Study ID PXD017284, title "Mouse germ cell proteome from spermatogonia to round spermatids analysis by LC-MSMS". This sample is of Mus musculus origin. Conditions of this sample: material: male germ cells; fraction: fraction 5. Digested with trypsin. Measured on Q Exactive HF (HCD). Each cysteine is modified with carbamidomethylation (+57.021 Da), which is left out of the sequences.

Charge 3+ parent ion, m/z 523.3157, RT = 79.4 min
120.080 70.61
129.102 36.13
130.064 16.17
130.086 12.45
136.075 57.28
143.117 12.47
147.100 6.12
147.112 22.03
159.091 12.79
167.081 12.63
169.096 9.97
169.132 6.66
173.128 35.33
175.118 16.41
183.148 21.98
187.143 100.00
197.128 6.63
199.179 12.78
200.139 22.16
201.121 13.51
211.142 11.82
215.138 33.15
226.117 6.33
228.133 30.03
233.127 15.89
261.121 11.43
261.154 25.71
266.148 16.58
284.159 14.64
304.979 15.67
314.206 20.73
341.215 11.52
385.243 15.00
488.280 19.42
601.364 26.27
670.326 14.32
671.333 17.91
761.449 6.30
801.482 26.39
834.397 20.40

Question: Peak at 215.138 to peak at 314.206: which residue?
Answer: Taking the difference yields 99.068, in agreement with valine (V), residue mass 99.068.

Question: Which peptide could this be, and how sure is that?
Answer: TIVAPSVVSILNINK
Certainty: 99%
Also possible: none in contention

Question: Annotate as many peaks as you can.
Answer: 129.102 is y1-H2O, 130.086 is y1-NH3, 147.112 is y1, 187.143 is a2, 197.128 is b2-H2O, 215.138 is b2, 261.154 is y2, 266.148 is internal-PSV-H2O, 284.159 is internal-PSV, 314.206 is b3, 341.215 is internal-ILN, 385.243 is b4, 488.280 is y4, 601.364 is y5, 801.482 is y7

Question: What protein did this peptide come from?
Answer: Kinesin-like protein KIF11 (Kif11, Q6P9P6), residues 637 to 651.

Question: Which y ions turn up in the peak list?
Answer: y1, y2, y4, y5 and y7.